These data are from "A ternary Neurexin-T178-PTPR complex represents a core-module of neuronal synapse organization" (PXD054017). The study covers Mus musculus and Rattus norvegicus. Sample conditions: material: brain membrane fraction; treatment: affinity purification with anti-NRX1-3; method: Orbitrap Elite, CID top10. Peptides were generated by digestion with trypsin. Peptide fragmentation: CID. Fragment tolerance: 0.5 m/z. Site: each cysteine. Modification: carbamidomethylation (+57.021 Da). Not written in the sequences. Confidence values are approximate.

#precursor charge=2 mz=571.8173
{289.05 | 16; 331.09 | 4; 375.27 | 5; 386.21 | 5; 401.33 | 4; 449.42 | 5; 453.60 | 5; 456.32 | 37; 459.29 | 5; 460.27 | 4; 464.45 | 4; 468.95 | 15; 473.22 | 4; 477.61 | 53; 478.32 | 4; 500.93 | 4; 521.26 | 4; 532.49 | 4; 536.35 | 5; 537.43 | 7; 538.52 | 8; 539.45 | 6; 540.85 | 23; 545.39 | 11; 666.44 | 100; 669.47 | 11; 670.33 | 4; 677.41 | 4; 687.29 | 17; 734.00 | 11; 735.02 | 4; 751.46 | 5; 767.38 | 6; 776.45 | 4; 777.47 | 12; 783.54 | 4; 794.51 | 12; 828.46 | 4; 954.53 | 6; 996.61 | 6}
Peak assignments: 456.32 -> y4, 666.44 -> y6 +PI, 794.51 -> y7 +Q, 954.53 -> y8 +C, 477.61 -> y8^2, 521.26 -> y9^2 +S, 687.29 -> b6, 996.61 -> b9 +PIV, 777.47 -> y7-NH3, 331.09 -> b3-H2O, 459.29 -> b4-H2O, 767.38 -> b7-NH3
What it could be: {"TSCQPIPIVK": "99%"}
Mods: only the fixed ones; Elemental formula: C50H87N13O15S; Theoretical neutral mass: 1141.6165 Da; Mass error: +3.1 ppm; Share of listed intensity explained: 58%; Residues whose order the peaks leave open: P5-I6, P7-V9